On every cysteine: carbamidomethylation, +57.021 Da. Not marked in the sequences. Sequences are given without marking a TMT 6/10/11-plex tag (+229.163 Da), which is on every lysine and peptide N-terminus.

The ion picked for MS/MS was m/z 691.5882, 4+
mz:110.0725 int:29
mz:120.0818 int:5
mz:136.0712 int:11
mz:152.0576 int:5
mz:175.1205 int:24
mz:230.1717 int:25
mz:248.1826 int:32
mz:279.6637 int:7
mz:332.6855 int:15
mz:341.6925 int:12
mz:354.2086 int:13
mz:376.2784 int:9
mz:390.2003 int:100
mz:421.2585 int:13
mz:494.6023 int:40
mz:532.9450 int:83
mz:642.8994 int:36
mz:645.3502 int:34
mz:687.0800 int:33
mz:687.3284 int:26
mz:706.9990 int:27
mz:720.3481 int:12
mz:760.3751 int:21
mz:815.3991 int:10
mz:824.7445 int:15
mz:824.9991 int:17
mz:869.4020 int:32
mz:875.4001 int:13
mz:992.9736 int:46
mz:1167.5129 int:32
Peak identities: 175.1205: y_1+; 421.2585: y_3+; 279.6637: y_4++; 645.3502: y_5+; 760.3751: y_6+; 875.4001: y_7+; 1167.5129: y_9+; 992.9736: y_14++; 332.6855: b_3++; 390.2003: b_4++; 494.6023: b_8+++; 532.9450: b_9+++; 706.9990: b_13+++; 869.4020: y_12-NH3++; 687.0800: parent-H2O++++; 687.3284: parent-NH3++++; 110.0725: imm(H); 120.0818: imm(F); 230.1717: whole tag
ID: YRDDMVKDDYEDDSHVFR (very strong)
Modified residues: only the fixed ones
Theoretical neutral mass: 2762.3012 Da
Intensity explained: 78%
Bond coverage: 10 of 17
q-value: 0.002
Neutral mass: 2762.324 Da

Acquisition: The origin of the sample is Homo sapiens. Experimental condition: strain: NCI-H1155; material: cells; health: lung cancer cell line; dose: 1 µM; time: 3 h; extract: IMAC phosphopeptide enrichment; tmt channels: DMSO vehicle, foretinib, cabozantinib (duplicates each). Digestion: trypsin. Recorded on Q Exactive.